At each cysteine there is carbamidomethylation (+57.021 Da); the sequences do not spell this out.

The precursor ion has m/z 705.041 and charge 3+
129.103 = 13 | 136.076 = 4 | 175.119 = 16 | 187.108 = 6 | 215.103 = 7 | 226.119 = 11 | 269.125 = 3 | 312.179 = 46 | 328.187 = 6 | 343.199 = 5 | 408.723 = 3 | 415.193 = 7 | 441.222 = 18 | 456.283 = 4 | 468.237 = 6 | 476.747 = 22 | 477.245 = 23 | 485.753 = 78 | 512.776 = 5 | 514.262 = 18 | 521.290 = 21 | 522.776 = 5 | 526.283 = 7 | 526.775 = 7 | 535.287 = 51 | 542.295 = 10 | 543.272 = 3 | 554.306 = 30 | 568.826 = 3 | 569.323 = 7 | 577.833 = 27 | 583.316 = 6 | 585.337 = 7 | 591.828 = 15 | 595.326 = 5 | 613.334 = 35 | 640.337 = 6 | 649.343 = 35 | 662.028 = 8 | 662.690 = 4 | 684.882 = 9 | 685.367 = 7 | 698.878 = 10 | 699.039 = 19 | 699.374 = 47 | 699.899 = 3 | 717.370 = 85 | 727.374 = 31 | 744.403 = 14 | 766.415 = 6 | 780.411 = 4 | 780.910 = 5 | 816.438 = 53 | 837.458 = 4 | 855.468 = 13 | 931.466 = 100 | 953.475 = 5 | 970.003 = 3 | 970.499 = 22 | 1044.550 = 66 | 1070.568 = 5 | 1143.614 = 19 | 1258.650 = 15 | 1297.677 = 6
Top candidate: EREVVNKDVLDVYIEHR (99%)
Molecular formula: C92H149N27O30
Theoretical neutral mass: 2112.0964 Da
Cleavages seen: 15 of 16
From protein: DNA replication licensing factor MCM7 (MCM7, P33993)
Order not shown by the fragments: R2-E3
Assigned peaks:
mz,ion
175.119,y1
312.179,y2
441.222,y3
554.306,y4
717.370,y5
816.438,y6
408.723,y6++
931.466,y7
1044.550,y8
522.776,y8++
1143.614,y9
1258.650,y10
662.028,y16+++
415.193,b3
514.262,b4
613.334,b5
727.374,b6
855.468,b7
970.499,b8
485.753,b8++
535.287,b9++
591.828,b10++
1297.677,b11
649.343,b11++
698.878,b12++
780.411,b13++
970.003,b16++
685.367,y11-NH3++
269.125,b2-NH3
595.326,b5-H2O
837.458,b7-H2O
953.475,b8-NH3
476.747,b8-H2O++
526.283,b9-H2O++
526.775,b9-NH3++
583.316,b10-NH3++
640.337,b11-H2O++
585.337,a5
699.039,precursor-H2O+++
187.108,internal DV-CO
215.103,internal DV
328.187,internal EVV
343.199,internal KDV
456.283,internal KDVL
136.076,immonium Y
477.245,b8-H2O++ isotope
699.374,precursor-H2O+++ isotope
780.910,b13++ isotope

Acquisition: Origin (species): Homo sapiens. The proteins were cleaved with trypsin. Fragmentation used: HCD.